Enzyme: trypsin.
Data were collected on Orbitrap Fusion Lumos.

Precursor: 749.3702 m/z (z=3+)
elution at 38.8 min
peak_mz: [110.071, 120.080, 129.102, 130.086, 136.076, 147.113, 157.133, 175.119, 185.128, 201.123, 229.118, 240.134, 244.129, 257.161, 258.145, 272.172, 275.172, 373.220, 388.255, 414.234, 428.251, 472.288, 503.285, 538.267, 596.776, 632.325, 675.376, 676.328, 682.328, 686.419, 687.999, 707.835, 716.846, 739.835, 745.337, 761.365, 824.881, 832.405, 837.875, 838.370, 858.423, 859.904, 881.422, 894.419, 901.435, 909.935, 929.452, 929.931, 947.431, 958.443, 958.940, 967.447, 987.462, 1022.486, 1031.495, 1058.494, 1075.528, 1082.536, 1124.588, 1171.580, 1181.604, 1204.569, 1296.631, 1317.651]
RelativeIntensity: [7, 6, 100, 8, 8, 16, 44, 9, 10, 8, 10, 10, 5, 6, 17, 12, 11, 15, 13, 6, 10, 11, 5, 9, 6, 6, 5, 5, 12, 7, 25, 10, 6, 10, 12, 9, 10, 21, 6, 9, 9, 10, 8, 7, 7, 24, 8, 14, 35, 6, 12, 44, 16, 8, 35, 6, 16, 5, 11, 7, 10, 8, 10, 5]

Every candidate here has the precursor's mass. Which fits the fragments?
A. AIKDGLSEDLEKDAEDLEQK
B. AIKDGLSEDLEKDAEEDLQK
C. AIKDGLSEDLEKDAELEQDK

Choice B (AIKDGLSEDLEKDAEEDLQK). b and y ions matched: 20 for A, 23 for B and 19 for C.

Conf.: 99%
Fragment annotation: 147.113 is y(1); 275.172 is y(2); 388.255 is y(3); 503.285 is y(4); 632.325 is y(5); 761.365 is y(6); 832.405 is y(7); 947.431 is y(8); 1075.528 is y(9); 538.267 is y(9)^2; 1204.569 is y(10); 1317.651 is y(11); 716.846 is y(12)^2; 824.881 is y(14)^2; 881.422 is y(15)^2; 909.935 is y(16)^2; 967.447 is y(17)^2; 1031.495 is y(18)^2; 687.999 is y(18)^3; 185.128 is b(2); 428.251 is b(4); 929.452 is b(9); 1171.580 is b(11); 929.931 is b(17)^2; 129.102 is y(1)-H2O; 130.086 is y(1)-NH3; 257.161 is y(2)-H2O; 258.145 is y(2)-NH3; 1058.494 is y(9)-NH3; 707.835 is y(12)-H2O^2; 958.443 is y(17)-H2O^2; 958.940 is y(17)-NH3^2; 1022.486 is y(18)-H2O^2; 157.133 is a(2); 201.123 is internal LS; 229.118 is internal DL; 244.129 is internal KD; 414.234 is internal IKDG